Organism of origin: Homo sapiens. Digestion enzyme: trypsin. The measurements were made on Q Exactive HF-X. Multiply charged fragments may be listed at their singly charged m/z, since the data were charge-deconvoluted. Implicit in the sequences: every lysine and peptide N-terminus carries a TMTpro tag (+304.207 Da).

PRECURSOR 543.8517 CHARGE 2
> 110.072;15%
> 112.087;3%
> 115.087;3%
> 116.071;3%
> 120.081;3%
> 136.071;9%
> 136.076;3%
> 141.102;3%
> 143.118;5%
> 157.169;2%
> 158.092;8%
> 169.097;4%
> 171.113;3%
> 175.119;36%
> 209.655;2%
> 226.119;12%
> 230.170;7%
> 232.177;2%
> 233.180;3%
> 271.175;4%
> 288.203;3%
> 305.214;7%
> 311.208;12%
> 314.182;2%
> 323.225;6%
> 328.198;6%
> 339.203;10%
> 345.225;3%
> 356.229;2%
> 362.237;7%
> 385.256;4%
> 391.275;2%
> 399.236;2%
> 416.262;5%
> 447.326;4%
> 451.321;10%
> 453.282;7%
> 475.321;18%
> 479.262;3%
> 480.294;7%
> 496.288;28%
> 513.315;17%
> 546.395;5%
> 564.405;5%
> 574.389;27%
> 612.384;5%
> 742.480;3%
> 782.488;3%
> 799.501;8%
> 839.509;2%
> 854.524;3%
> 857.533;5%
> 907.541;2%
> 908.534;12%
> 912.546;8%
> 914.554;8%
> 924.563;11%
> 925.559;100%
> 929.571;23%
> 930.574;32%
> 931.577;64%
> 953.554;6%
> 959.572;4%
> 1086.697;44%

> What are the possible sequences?
GLVPAGIR
Conf.: very high

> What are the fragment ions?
{"1086.70": "parent", "175.12": "y1", "496.29": "y5-NH3", "574.39": "b3", "475.32": "b2", "513.32": "y5", "226.12": "int. PAG", "339.20": "int. PAGI", "158.09": "y1-NH3", "799.50": "b6", "362.24": "b1", "305.21": "cleaved tag", "328.20": "y3-NH3", "416.26": "y4", "546.40": "a3", "612.38": "y6", "447.33": "a2", "271.18": "y2-NH3", "112.09": "R-NH3 immonium", "345.23": "y3", "742.48": "b5", "288.20": "y2", "399.24": "y4-NH3"}

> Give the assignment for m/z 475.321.
Peak at m/z 475.321, assigned b2: the first 2 residues (GL), charge 1+.